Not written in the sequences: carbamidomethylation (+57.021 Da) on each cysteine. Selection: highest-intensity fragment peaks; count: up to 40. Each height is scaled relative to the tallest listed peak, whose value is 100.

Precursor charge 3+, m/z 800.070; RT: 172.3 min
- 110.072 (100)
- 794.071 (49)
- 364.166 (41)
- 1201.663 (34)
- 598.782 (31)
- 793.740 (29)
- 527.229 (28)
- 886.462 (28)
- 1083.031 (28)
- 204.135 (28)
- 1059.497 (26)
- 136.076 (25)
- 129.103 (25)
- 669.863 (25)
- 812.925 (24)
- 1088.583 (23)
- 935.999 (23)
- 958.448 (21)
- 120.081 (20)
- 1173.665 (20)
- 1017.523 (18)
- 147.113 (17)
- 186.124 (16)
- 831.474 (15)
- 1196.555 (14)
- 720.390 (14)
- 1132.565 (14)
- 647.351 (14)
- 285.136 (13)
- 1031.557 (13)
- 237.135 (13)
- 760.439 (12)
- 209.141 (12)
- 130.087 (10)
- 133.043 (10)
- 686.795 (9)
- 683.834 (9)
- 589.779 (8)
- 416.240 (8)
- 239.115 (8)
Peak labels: y1 +K = 147.113, y2 +G = 204.135, y3 +C = 364.166, y4 +Y = 527.229, y8 = 958.448, y9 +T = 1059.497, y10 +H = 1196.555, y10++ = 598.782, y12++ +GI = 683.834, b5 = 647.351, b6 +I = 760.439, b7 +A = 831.474, b7++ = 416.240, b9 +AE = 1031.557, b10 +G = 1088.583, b11 +I = 1201.663, b12++ +H = 669.863, b13++ +T = 720.390, b15++ +GQ = 812.925, b16++ +F = 886.462, b17++ +V = 935.999, b18++ +Y = 1017.523, y1-H2O = 129.103, y1-NH3 = 130.087, y2-H2O = 186.124, y10-H2O++ = 589.779, a11 = 1173.665, parent-H2O+++ = 793.740, parent-NH3+++ = 794.071, internal-HT = 239.115, immonium H = 110.072, immonium F = 120.081, immonium C(cam) = 133.043, immonium Y = 136.076
Best match: RTELFIAAEGIHTGQFVYCGK with an M+1 precursor [probable, 90%]
Mods: only the fixed ones
Explained intensity: 90%
Bond coverage: 14 of 20
Protein: Large ribosomal subunit protein uL2 (RPL8, P62917)
Protein positions: 72-92
Species: Homo sapiens

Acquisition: The biological material was derived from Homo sapiens. Conditions of this sample: material: cells; extract: HLA class I bound peptides (immunoprecipitation); fraction: SCX fraction 3. Precursors were fragmented using HCD.